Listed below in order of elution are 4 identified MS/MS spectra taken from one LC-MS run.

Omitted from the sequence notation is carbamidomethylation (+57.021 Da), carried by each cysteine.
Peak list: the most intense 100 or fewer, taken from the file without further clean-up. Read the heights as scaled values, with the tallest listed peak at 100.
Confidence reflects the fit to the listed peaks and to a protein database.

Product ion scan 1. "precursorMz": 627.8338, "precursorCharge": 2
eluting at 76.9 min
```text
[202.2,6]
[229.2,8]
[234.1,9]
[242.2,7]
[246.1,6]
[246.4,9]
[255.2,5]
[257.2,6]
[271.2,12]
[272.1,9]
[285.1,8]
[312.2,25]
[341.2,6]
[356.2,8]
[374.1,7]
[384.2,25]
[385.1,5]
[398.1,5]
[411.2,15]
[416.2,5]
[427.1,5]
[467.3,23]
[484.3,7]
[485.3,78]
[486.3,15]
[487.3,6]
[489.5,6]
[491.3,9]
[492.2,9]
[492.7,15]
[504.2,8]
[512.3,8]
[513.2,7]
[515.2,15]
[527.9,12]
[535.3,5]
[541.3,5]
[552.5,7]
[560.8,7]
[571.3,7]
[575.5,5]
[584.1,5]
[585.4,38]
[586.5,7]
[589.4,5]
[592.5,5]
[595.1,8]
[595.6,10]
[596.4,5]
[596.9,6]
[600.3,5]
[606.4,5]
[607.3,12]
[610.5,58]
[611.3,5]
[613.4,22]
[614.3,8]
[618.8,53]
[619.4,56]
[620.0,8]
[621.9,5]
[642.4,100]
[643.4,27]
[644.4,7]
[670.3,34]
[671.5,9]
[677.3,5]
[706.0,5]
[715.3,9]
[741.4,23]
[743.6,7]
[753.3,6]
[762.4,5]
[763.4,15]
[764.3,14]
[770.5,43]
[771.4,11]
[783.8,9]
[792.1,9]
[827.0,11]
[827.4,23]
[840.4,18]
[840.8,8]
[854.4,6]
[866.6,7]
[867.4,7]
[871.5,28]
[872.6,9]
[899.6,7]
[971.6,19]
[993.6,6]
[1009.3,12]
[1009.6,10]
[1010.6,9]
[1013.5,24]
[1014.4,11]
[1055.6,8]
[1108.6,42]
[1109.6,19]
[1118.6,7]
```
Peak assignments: 585.4 is y5, 642.4 is y6 +G, 770.5 is y7 +Q, 871.5 is y8 +T, 271.2 is b2 +(+27.99)-IE, 384.2 is b3 +L, 485.3 is b4 +T, 613.4 is b5 +Q, 670.3 is b6 +G, 1009.6 is b9 +PNQ, 1108.6 is b10 +V, 229.2 is y2-NH3, 854.4 is y8-NH3, 467.3 is b4-H2O, 618.8 is p-H2O++, 385.1 is b3 isotope, 486.3 is b4 isotope, 586.5 is y5 isotope, 614.3 is b5 isotope, 643.4 is y6 isotope, 771.4 is y7 isotope, 872.6 is y8 isotope, 1109.6 is b10 isotope
What it could be: {"(+27.99)-IELTQGPNQVK": "85%"}

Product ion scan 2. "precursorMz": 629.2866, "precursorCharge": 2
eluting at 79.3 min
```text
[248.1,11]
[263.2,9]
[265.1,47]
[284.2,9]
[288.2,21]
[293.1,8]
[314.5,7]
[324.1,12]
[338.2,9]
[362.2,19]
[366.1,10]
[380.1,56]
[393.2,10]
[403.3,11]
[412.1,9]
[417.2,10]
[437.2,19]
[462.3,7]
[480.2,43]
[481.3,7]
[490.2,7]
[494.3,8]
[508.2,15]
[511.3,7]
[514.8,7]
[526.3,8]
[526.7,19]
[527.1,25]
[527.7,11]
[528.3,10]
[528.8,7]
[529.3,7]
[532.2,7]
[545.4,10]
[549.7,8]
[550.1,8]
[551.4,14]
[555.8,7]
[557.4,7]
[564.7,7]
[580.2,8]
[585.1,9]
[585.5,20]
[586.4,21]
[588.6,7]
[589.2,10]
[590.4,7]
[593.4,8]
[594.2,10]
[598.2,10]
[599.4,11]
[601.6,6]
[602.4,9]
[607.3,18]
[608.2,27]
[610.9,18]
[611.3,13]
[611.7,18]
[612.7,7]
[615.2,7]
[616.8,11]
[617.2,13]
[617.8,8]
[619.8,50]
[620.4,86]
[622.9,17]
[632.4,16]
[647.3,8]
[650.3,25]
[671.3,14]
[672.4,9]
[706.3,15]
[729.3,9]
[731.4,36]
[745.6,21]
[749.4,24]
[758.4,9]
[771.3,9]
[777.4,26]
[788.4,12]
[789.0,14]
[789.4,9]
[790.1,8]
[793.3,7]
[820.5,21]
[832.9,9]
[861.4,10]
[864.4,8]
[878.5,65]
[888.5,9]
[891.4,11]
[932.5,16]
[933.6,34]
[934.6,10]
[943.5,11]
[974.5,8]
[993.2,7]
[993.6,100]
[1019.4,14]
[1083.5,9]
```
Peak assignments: 393.2 is y3 +MDK, 480.2 is y4 +S, 650.3 is y6 +VA, 749.4 is y7 +V, 820.5 is y8 +A, 891.4 is y9 +A, 366.1 is b3 +DSY, 437.2 is b4 +A, 508.2 is b5 +A, 607.3 is b6 +V, 706.3 is b7 +V, 777.4 is b8 +A, 864.4 is b9 +S, 462.3 is y4-H2O, 490.2 is b5-H2O, 589.2 is b6-H2O, 338.2 is a3, 619.8 is p-H2O++, 481.3 is y4 isotope
What it could be: {"DSYAAVVASMDK with an M+1 precursor": "90%"}

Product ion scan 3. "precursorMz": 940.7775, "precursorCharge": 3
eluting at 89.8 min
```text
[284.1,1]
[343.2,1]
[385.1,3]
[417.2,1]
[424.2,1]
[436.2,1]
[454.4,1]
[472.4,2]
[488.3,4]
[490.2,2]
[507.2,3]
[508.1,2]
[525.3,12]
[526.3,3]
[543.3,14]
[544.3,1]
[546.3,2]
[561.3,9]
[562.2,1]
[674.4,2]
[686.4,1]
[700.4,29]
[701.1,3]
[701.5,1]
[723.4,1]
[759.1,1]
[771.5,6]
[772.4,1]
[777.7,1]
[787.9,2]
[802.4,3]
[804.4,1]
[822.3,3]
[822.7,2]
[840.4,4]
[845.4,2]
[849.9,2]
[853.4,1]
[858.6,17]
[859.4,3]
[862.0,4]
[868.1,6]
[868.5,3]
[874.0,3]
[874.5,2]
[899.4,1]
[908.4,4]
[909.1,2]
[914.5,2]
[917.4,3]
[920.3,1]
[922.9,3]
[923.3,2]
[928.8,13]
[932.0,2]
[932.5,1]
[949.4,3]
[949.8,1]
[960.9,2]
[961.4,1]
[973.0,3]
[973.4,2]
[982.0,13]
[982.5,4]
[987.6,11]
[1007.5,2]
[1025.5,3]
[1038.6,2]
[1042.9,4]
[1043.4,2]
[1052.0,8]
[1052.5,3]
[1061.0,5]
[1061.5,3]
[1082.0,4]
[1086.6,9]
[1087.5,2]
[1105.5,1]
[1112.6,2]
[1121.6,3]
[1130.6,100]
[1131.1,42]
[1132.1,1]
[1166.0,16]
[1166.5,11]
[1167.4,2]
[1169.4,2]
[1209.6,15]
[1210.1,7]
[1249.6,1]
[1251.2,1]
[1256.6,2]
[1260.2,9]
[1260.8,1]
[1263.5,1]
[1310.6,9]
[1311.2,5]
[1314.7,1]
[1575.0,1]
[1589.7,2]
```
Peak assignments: 488.3 is y4, 700.4 is y6 +PD, 771.5 is y7 +A, 858.6 is y8 +S, 987.6 is y9 +E, 1086.6 is y10 +V, 1038.6 is y18++, 1082.0 is y19++ +S, 1130.6 is y20++ +P, 1166.0 is y21++ +A, 1209.6 is y22++ +S, 1260.2 is y23++ +T, 1310.6 is y24++ +T, 561.3 is b6, 868.1 is b16++, 1025.5 is b19++ +VES, 1061.0 is b20++ +A, 1121.6 is y20-H2O++, 385.1 is b4-H2O, 543.3 is b6-H2O, 1052.0 is b20-H2O++, 982.0 is b18++ or y17++, 544.3 is b6-H2O isotope, 562.2 is b6 isotope, 772.4 is y7 isotope, 859.4 is y8 isotope, 1087.5 is y10 isotope
What it could be: {"AETTSAPSISWDSHTYVESAPDTLVR": "99%"}

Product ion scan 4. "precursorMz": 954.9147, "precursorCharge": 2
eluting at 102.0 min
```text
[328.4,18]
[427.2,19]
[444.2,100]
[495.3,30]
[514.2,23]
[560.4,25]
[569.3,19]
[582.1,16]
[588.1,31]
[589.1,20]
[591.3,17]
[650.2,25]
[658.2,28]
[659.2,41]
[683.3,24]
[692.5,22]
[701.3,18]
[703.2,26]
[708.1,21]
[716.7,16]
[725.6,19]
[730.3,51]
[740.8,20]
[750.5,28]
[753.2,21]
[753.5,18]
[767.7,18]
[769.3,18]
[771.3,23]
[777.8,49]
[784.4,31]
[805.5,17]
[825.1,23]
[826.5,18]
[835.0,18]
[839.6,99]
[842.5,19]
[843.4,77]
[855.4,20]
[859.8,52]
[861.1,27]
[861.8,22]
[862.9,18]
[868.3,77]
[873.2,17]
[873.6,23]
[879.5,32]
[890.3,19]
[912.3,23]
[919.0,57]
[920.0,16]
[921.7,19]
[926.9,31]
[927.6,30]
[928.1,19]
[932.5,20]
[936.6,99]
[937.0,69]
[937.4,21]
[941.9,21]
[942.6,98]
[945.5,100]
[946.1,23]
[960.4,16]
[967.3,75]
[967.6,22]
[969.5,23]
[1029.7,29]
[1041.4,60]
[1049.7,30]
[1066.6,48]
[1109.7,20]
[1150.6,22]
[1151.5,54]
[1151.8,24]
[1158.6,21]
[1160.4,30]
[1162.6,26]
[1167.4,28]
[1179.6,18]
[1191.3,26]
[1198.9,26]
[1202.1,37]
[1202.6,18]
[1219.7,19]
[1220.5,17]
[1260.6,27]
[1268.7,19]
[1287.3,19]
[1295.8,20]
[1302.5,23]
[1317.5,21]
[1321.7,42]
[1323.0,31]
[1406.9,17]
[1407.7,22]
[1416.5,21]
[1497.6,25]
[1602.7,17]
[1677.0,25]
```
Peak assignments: 495.3 is y4, 582.1 is y5 +S, 753.2 is y7 +NG, 868.3 is y8 +D, 967.3 is y9 +V, 1066.6 is y10 +V, 1179.6 is y11 +L, 1321.7 is y13 +AA, 588.1 is b5, 659.2 is b6 +A, 730.3 is b7 +A, 843.4 is b8 +L, 942.6 is b9 +V, 1041.4 is b10 +V, 1602.7 is b16, 945.5 is p-H2O++
What it could be: {"(+27.99)-SDEEVAALVVDNGSGMCK": "85%"}

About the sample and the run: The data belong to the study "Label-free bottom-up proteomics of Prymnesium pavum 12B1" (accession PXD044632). The specimen is from Prymnesium parvum. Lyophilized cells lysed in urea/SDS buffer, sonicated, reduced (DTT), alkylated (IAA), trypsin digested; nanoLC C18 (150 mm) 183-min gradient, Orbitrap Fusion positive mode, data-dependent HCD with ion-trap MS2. Recorded for this sample: strain: 12B1; material: lyophilized cell pellet; extract: tryptic peptides (urea/SDS lysate). Digestion of the proteins employed trypsin. Which instrument and fragmentation? Orbitrap Fusion and CID. MS2 resolution: low (0.5 m/z tolerance).